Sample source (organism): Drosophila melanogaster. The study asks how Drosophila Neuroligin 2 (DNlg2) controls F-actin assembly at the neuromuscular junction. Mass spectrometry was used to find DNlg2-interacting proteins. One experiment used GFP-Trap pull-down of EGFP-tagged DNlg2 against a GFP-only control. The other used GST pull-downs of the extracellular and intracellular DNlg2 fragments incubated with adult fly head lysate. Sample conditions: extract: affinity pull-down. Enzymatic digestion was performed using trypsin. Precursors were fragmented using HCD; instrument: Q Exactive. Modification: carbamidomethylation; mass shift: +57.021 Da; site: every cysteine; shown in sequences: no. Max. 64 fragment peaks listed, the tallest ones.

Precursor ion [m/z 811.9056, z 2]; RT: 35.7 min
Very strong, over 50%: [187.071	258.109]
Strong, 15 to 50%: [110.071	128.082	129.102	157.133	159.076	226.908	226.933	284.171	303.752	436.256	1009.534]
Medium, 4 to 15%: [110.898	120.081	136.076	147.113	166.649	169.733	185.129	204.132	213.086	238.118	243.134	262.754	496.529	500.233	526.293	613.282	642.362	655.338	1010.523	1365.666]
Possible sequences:
1. DAALENPGTVEELHK: 0.99
Mods: none | Formula: C69H111N19O26 | Calculated mass: 1621.7948 Da | Bond coverage: 8 of 14 | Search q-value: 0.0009 | Residues whose order the peaks leave open: D1-A2, L4-E5, P7-V10, E12-L13
Fragment ions:
110.071: imm H
129.102: y1-H2O
147.113: y1
157.133: internal AL-CO
159.076: a2
185.129: internal AL
187.071: b2
243.134: internal LE
258.109: b3
284.171: y2
500.233: b5
526.293: y4
613.282: internal PGTVEE
655.338: y5
1009.534: y9